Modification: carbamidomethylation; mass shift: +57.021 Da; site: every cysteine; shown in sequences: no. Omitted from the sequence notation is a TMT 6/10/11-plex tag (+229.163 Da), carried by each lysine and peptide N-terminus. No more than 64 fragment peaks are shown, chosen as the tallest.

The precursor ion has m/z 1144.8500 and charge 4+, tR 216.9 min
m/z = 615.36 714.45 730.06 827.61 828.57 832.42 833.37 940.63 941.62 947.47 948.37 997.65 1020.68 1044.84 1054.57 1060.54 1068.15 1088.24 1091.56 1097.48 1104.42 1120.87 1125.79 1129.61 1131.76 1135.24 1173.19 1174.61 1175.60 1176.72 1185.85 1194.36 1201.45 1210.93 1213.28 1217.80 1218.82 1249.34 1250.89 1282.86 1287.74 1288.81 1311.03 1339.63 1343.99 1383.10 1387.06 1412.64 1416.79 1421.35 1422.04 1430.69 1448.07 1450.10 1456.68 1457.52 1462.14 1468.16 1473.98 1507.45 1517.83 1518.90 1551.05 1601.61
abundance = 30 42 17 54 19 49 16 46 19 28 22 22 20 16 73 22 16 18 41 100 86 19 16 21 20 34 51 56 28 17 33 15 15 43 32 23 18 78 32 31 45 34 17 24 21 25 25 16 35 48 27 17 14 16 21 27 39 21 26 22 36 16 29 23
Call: SLANVILGGYGTTSTAGGKPMEISGTHTEINLDNAVEMIR
Assignment confidence: 99%
PTMs: only the fixed ones; Elemental formula: C191[13C]8H329N51[15N]2O65S2; Monoisotopic mass: 4575.3719 Da; Error: -0.2 ppm; Intensity explained: 81%; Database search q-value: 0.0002; Observed mass: 4575.371 Da; Order taken from the database: S1-N4, G9-Y10, G11-T12, G17-K19, P20-E22, S24-T26, N34-A35, I39-R40
Peak annotations:
615.36 b4
714.45 b5
827.61 b6
828.57 b6 13C
832.42 y7
833.37 y7 13C
940.63 b7
941.62 b7 13C
947.47 y8
948.37 y8 13C
997.65 b8
1054.57 b9 or b28^3
1060.54 y9
1068.15 y28^3
1097.48 b29^3
1104.42 b19^2
1120.87 y30^3
1135.24 b30^3
1173.19 b31^3
1174.61 y10
1175.60 y10 13C
1185.85 y21^2
1210.93 b32^3
1213.28 y33^3
1217.80 b10
1218.82 b10 13C
1249.34 b33^3
1250.89 y34^3
1282.86 b22^2
1287.74 y11
1288.81 y11 13C
1311.03 b35^3
1339.63 b23^2
1343.99 b36^3
1383.10 b24^2 or y38^3
1387.06 b37^3
1416.79 y12
1421.35 y24^2
1430.69 b38^3
1456.68 y25^2
1462.14 b26^2
1507.45 y26^2
1517.83 y13
1518.90 y13 13C
1551.05 y27^2
1601.61 y28^2

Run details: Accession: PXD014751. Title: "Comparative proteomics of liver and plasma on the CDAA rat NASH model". Taxon: Rattus norvegicus. Conditions of this sample: strain: Han Wistar (RjHan:WI); time: 12 weeks on diet; diet: CDAA and CSAA animals mixed in one TMT plex. Digestion was done with trypsin. How were the spectra acquired? On Orbitrap Fusion Lumos, using CID. The fragment scans are low resolution (about ±0.5 m/z).